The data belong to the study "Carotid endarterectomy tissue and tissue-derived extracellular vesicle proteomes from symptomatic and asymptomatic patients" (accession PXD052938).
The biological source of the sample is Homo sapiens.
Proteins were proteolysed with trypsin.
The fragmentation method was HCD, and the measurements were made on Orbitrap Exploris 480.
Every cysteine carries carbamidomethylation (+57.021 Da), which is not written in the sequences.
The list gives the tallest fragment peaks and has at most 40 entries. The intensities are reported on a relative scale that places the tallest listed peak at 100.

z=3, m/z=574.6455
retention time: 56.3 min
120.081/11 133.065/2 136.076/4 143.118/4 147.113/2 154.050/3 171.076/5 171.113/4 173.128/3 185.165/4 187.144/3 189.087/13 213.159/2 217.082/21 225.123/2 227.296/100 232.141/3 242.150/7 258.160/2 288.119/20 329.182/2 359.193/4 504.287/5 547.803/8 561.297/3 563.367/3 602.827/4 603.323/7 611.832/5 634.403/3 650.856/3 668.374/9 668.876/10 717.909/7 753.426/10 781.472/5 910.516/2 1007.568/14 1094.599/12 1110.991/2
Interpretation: SEAVLQSPEFAIFRK (99%)
Mods: none
Monoisotopic mass: 1720.9148 Da
Mass error: -0.1 ppm
Intensity explained: 59%
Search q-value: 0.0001
Protein's organism: Homo sapiens
Residues the ladder does not order: S1-E2, I12-R14
Ions assigned: 147.113 is y1, 563.367 is y4, 634.403 is y5, 781.472 is y6, 910.516 is y7, 1007.568 is y8, 504.287 is y8 2+, 1094.599 is y9, 547.803 is y9 2+, 611.832 is y10 2+, 668.374 is y11 2+, 717.909 is y12 2+, 753.426 is y13 2+, 217.082 is b2, 288.119 is b3, 602.827 is y10-H2O 2+, 603.323 is y10-NH3 2+, 189.087 is a2, 143.118 is AV-CO internal, 171.113 is AV internal, 185.165 is VL-CO internal, 213.159 is VL internal, 242.150 is LQ internal, 329.182 is LQS internal, 120.081 is imm(F), 668.876 is y11 2+ isotope